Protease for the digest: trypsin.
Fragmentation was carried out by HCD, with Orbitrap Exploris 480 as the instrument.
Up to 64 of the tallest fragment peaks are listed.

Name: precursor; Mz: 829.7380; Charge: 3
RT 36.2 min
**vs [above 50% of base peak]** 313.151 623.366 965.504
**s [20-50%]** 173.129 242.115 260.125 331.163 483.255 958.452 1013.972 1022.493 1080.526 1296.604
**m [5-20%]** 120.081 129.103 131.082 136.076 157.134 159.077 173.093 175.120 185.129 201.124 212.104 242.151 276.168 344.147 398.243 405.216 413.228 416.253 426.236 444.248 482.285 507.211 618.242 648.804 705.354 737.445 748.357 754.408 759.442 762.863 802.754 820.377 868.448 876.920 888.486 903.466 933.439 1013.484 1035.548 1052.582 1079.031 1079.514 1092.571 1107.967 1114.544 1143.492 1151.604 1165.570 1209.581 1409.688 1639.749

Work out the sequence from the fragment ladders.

Precursor at m/z 829.7380 and 3+, hence neutral mass 2486.192 Da.

y series read C-terminus first; origin at water plus a proton (19.018):
y1 175.120: +156.102 = R
y2 276.168: +101.048 = T
y3 413.228: +137.060 = H
y5 623.366: +210.138 = a gap that fits L/I + P (order open)
y6 754.408: +131.042 = M
y7 868.448: +114.040 = N
y8 965.504: +97.056 = P
y9 1080.526: +115.022 = D
y10 1209.581: +129.055 = E
y11 1296.604: +87.023 = S
y12 1409.688: +113.084 = L/I
y14 1639.749: +230.061 = a mass that would fit D + D
Last y ion to MH+: 847.45 = a gap (residues unknown)

b ladder, starting at 1.007 for a proton, read from the N-terminus:
b2 159.077: +158.070 = a gap that fits A + S, or G + T (order open)
b3 260.125: +101.048 = T
b4 331.163: +71.038 = A
b5 444.248: +113.085 = L/I

b 444.248 plus y 1639.749 differs from the neutral mass plus two protons by 404.21 = a gap (residues unknown)

Putting the steps together: <gap 158.070>TAL<gap 404.21><gap 230.061>LSEDPNM<gap 210.138>HTR. This is not a full sequence. I and L are not distinguished.

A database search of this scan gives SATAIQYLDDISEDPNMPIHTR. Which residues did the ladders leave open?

- SA: calculated 158.069, observed 158.070
- QYL: calculated 404.206, observed 404.21
- DD: calculated 230.054, observed 230.061
- PI: calculated 210.137, observed 210.138
Whole peptide: calculated 2486.175 Da, measured 2486.192.

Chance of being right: 0.99
Assigned peaks:
131.082  a2
136.076  Y immonium
159.077  b2
173.093  int AT
173.129  int IS-CO
175.120  y1
201.124  int IS
212.104  int PN
242.115  b3-H2O
242.151  int IQ
260.125  b3
276.168  y2
313.151  b4-H2O
331.163  b4
344.147  int LDD
405.216  int IQY
413.228  y3
416.253  a5
426.236  b5-H2O
444.248  b5
483.255  y8^2
507.211  int YLDD
623.366  y5
648.804  y11^2
705.354  y12^2
754.408  y6
762.863  y13^2
820.377  y14^2
868.448  y7
876.920  y15^2
958.452  y16^2
965.504  y8
1013.484  y17-H2O^2
1013.972  y17-NH3^2
1079.031  y18^2
1080.526  y9
1114.544  y19^2
1209.581  y10
1296.604  y11
1409.688  y12
1639.749  y14
Another precursor seems to contribute: AIEEPLRQIASNAGFEGSIVVER (3+), giving b2 185.129, y7 759.442, y8 888.486, y9 1035.548, y10 1092.571